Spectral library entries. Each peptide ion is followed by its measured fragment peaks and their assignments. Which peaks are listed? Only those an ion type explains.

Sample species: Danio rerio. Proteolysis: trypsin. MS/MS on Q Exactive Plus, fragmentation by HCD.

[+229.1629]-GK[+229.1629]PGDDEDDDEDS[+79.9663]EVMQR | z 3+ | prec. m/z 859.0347
102.055 | 1 imm E / 175.118 | 7 y1 / 230.170 | 10 whole tag / 286.151 | 2 y2-NH3 / 303.176 | 2 y2
322.727 | 4 b2 2+ / 434.217 | 4 y3 / 457.277 | 17 b5 2+ / 514.791 | 15 b6 2+ / 533.285 | 3 y4
579.311 | 3 b7 2+ / 636.825 | 9 b8 2+ / 644.447 | 2 b2 / 662.327 | 3 y5 / 694.338 | 9 b9 2+
731.347 | 4 y6-H3PO4 / 751.851 | 10 b10 2+ / 816.370 | 2 b11 2+ / 826.372 | 100 parent-H3PO4 3+ / 846.374 | 2 y7-H3PO4
853.025 | 2 parent-H2O 3+ / 873.885 | 6 b12 2+ / 908.393 | 3 b13-H3PO4 2+ / 972.917 | 5 b14-H3PO4 2+ / 975.415 | 4 y8-H3PO4
1022.450 | 2 b15-H3PO4 2+ / 1090.444 | 4 y9-H3PO4 / 1205.471 | 2 y10-H3PO4 / 1449.534 | 2 y12-H3PO4 / 1564.563 | 2 y13-H3PO4
1833.662 | 2 y16-H3PO4
Confidence in the match: 0.99